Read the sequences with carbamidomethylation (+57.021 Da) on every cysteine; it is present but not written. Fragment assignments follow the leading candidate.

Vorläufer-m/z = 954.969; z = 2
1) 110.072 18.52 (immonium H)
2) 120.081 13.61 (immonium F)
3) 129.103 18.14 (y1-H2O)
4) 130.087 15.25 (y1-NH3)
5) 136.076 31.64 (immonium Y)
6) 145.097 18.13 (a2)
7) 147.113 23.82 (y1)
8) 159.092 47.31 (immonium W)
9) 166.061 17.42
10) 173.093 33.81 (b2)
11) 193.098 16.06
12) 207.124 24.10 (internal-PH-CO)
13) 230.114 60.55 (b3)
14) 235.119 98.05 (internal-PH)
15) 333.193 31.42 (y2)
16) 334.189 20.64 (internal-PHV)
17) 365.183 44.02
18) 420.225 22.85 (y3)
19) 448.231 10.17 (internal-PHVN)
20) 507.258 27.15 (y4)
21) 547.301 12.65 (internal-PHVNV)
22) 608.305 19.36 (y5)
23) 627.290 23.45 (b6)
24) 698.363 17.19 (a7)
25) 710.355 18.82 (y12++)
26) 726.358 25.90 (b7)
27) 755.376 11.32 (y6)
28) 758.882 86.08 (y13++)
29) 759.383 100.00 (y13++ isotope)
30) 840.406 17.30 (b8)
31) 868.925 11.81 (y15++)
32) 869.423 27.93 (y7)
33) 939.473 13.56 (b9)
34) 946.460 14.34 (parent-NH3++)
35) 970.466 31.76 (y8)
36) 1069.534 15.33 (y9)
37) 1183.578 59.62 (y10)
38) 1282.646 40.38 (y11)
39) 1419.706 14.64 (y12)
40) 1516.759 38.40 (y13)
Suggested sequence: TAGYPHVNVTNFTSSWK (confidence 99%)
Mods: none; Chemical formula: C87H125N23O26; Monoisotopic mass: 1907.9166 Da; Matched intensity: 94%; Precursor neutral mass: 1907.923 Da; Residues whose order the peaks leave open: T1-A2

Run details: Peptides were produced with trypsin as the protease. Spectra were acquired on Q Exactive Plus.